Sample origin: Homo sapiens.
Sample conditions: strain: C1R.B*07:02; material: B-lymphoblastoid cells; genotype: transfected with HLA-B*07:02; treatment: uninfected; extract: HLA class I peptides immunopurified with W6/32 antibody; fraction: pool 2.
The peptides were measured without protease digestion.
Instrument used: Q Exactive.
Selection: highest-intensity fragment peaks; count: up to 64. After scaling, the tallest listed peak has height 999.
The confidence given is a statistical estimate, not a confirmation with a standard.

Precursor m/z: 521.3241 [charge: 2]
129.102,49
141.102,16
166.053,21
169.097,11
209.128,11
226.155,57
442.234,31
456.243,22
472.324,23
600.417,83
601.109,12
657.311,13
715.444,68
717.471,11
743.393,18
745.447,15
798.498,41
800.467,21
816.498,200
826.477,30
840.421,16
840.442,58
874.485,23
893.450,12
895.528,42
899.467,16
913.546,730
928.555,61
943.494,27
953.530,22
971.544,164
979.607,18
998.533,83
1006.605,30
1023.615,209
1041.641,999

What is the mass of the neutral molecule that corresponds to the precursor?
The expression (m/z − 1.00728) × 2 evaluates to 1040.634 Da.

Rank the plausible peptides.
KPTDKLRAL - 99%

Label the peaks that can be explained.
209.128 b2-NH3
226.155 b2
442.234 b4
472.324 y4
600.417 y5
715.444 y6
816.498 y7
895.528 y8-H2O
913.546 y8
1041.641 precursor

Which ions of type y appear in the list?
y4, y5, y6, y7 and y8.

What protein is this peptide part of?
Pyridoxal-dependent decarboxylase domain-containing protein 1 (PDXDC1, Q6P996), residues 331 to 339; number of other genes with the same peptide: 1.

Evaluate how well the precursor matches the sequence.
Referenced to the computed m/z of 521.3244, the error is -0.6 ppm.